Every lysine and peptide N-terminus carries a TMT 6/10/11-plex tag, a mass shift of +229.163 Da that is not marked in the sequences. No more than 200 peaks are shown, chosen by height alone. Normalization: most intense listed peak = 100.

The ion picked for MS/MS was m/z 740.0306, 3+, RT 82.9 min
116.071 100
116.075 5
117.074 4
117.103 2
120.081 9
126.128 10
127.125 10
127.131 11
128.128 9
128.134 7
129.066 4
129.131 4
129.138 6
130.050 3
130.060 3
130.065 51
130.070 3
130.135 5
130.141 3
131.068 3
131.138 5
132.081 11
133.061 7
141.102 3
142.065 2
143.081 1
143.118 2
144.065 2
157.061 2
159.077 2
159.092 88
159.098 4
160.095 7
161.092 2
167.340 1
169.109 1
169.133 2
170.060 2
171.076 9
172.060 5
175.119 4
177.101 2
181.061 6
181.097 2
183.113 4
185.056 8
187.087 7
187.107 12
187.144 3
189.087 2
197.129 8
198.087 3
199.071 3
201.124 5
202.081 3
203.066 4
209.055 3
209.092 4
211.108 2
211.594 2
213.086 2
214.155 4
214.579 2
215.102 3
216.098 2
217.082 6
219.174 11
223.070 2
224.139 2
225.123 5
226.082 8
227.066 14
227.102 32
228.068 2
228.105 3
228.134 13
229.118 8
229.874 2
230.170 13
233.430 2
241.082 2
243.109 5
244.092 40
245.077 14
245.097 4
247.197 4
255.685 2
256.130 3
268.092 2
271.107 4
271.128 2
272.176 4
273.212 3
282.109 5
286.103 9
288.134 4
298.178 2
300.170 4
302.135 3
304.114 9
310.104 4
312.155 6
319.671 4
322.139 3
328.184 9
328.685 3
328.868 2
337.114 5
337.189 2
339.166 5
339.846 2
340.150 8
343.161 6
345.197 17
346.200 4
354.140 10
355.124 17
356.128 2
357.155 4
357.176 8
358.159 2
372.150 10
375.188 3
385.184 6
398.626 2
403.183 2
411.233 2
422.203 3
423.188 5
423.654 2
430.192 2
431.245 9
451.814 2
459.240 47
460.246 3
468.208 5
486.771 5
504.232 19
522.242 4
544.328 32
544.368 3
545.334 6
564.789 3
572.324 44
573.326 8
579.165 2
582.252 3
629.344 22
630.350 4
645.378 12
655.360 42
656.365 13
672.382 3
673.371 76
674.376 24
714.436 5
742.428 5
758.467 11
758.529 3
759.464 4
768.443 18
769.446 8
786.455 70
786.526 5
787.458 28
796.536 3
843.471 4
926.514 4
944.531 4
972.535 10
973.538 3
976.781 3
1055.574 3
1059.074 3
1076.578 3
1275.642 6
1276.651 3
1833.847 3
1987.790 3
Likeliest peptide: DNLTLWTSDVQDQLDEP (confidence 99%)
PTMs: only the fixed ones | Formula: C93[13C]4H149N22[15N]O36 | Calculated mass: 2217.0640 Da | Error: +2.7 ppm | Share of listed intensity explained: 67% | Backbone bonds with an ion: 8 of 16 | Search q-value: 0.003 | Order not fixed by the main ion series: T7-D9, V10-E16
Annotated peaks: 116.071 = y1 | 117.074 = y1 13C | 126.128 = tag reporter | 127.125 = tag reporter | 127.131 = tag reporter | 128.128 = tag reporter | 128.134 = tag reporter | 129.131 = tag reporter | 129.138 = tag reporter | 130.135 = tag reporter | 130.141 = tag reporter | 131.138 = tag reporter | 159.092 = immonium W | 160.095 = immonium W 13C | 161.092 = int. TS-28 | 171.076 = int. TS-18 | 185.056 = int. SD-18 | 187.107 = int. DV-28 | 189.087 = int. TS | 201.124 = int. LD-28 | 203.066 = int. SD | 215.102 = int. DV | 216.098 = int. QD-28 | 217.082 = int. DE-28 | 227.066 = int. DE-18 | 227.102 = y2-18 | 228.068 = int. DE-18 13C | 228.105 = y2-18 13C | 228.134 = int. NL | 229.118 = int. LD | 230.170 = cleaved tag | 244.092 = int. QD | 245.077 = int. DE | 245.097 = int. QD 13C | 272.176 = int. LW-28 | 286.103 = int. TSD-18 | 288.134 = int. WT | 300.170 = int. LW | 302.135 = int. SDV | 304.114 = int. TSD | 340.150 = int. LDE-18 | 343.161 = int. DVQ | 345.197 = b1 | 346.200 = b1 13C | 357.176 = int. DQL | 358.159 = int. LDE | 372.150 = int. QDQ | 403.183 = int. TSDV | 430.192 = int. SDVQ | 431.245 = a2 | 459.240 = b2 | 460.246 = b2 13C | 544.328 = a3 | 545.334 = a3 13C | 572.324 = b3 | 573.326 = b3 13C | 645.378 = a4 | 655.360 = b4-18 | 656.365 = b4-18 13C | 673.371 = b4 | 674.376 = b4 13C | 768.443 = b5-18 | 769.446 = b5-18 13C | 786.455 = b5 | 787.458 = b5 13C | 972.535 = b6 | 973.538 = b6 13C | 1055.574 = b7-18 | 1275.642 = b9 | 1276.651 = b9 13C

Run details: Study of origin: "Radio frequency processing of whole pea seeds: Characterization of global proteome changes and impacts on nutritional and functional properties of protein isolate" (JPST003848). Organism(s): Lathyrus oleraceus subsp. oleraceus. Experimental condition: material: seed protein isolate. enzyme=trypsin. The mass spectrometer used was Q Exactive, with HCD as the fragmentation method.